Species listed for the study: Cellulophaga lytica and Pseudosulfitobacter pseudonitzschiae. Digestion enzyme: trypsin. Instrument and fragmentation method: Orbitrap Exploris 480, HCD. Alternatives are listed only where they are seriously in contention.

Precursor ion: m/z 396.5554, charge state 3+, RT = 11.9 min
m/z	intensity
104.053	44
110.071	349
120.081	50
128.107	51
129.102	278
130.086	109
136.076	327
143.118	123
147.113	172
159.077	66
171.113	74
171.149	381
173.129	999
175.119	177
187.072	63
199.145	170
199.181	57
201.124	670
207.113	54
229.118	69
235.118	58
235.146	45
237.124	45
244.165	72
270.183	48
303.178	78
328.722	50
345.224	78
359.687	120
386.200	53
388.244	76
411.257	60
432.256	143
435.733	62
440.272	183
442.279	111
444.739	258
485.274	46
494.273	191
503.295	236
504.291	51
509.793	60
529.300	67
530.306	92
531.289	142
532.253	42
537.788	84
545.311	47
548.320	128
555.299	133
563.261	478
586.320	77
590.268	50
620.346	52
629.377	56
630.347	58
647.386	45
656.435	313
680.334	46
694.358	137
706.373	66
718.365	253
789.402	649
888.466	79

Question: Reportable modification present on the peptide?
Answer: None.

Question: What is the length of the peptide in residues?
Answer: The peptide is 10 residues long.

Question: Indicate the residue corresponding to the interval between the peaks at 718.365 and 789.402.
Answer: Subtraction gives 71.037, which matches the residue mass of alanine (A) (71.037).

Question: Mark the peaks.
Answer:
110.071	imm(H)
136.076	imm(Y)
143.118	int(VA-CO)
171.113	int(VA)
171.149	int(VV-CO)
173.129	a2
175.119	y1
199.145	int(VV)
201.124	b2
270.183	int(VVA)
359.687	y5²⁺
386.200	y6-H2O²⁺
435.733	y7-H2O²⁺
440.272	y3
444.739	y7²⁺
494.273	y8²⁺
555.299	y4
718.365	y5
789.402	y6
888.466	y7

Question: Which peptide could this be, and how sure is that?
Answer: SIVVAYDHKR [secure, 99%]

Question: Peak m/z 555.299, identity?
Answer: Assignment for m/z 555.299: y4, i.e. the last 4 residues (DHKR), charge 1+.

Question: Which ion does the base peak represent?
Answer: That's a2 at m/z 173.129, in other words the first 2 residues (SI), charge 1+, minus CO.